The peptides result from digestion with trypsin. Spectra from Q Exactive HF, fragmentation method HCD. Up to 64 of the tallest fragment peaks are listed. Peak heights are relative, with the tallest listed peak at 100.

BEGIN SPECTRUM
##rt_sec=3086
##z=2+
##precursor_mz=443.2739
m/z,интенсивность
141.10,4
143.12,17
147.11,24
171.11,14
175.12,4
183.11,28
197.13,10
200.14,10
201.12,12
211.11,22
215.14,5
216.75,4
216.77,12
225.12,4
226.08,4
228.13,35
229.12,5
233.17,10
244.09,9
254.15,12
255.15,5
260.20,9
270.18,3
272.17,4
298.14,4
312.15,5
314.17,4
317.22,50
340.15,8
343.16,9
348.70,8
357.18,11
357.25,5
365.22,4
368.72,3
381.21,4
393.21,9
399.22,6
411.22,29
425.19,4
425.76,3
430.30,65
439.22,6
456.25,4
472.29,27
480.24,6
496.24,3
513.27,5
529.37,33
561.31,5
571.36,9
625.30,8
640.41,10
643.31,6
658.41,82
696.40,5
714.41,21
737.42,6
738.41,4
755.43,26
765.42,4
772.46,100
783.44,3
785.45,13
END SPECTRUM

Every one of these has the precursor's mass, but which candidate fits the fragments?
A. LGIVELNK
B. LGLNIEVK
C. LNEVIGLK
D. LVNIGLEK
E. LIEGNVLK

Choose C, LNEVIGLK. Ion types: b and y; matched: 3 for A, 3 for B, 10 for C, 2 for D and 3 for E.

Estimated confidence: confident, 99%
Annotation: 147.11 is y1 +K | 260.20 is y2 +L | 317.22 is y3 +G | 430.30 is y4 +I | 529.37 is y5 +V | 658.41 is y6 +E | 772.46 is y7 +N | 228.13 is b2 +LN | 357.18 is b3 +E | 456.25 is b4 +V | 640.41 is y6-H2O | 755.43 is y7-NH3 | 211.11 is b2-NH3 | 340.15 is b3-NH3 | 439.22 is b4-NH3 | 200.14 is a2 | 143.12 is int IG-CO | 171.11 is int IG | 201.12 is int EV-CO | 226.08 is int NE-H2O | 229.12 is int EV | 244.09 is int NE | 270.18 is int VIG | 343.16 is int NEV | 399.22 is int EVIG